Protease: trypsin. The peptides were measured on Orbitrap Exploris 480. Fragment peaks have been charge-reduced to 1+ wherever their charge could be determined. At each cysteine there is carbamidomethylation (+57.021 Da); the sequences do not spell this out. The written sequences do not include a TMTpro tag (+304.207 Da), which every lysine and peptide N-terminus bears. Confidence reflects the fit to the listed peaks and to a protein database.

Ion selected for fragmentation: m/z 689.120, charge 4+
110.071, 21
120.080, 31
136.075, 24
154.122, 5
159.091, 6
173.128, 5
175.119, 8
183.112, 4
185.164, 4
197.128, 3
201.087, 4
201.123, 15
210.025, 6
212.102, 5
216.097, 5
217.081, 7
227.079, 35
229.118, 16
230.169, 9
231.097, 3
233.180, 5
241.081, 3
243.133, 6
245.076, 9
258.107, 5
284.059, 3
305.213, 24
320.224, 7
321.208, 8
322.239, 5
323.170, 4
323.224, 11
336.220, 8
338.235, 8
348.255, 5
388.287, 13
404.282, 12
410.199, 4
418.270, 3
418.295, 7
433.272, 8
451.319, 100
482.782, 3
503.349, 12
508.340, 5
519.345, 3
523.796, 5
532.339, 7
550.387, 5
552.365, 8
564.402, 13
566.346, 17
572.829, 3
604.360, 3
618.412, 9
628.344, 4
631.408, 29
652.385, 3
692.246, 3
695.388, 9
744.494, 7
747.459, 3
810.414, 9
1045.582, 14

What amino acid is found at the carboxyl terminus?
Lysine (K).

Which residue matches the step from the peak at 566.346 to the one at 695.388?
The observed gap, 129.042, agrees with the residue mass of glutamate (E), 129.043.

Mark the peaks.
451.319 [y1 +K], 566.346 [y2 +D], 695.388 [y3 +E], 810.414 [y4 +D], 404.282 [b1 +V], 503.349 [b2 +V], 631.408 [b3 +Q], 744.494 [b4 +L], 1045.582 [b7 +GDE], 305.213 [tag ion]

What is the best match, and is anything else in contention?
VVQLGDEVEVMVLDIDEDK 90%

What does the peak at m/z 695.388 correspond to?
That peak, m/z 695.388, is y3: the last 3 residues (EDK), charge 1+.

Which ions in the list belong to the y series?
y1, y2, y3 and y4.

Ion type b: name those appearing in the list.
b1, b2, b3, b4 and b7.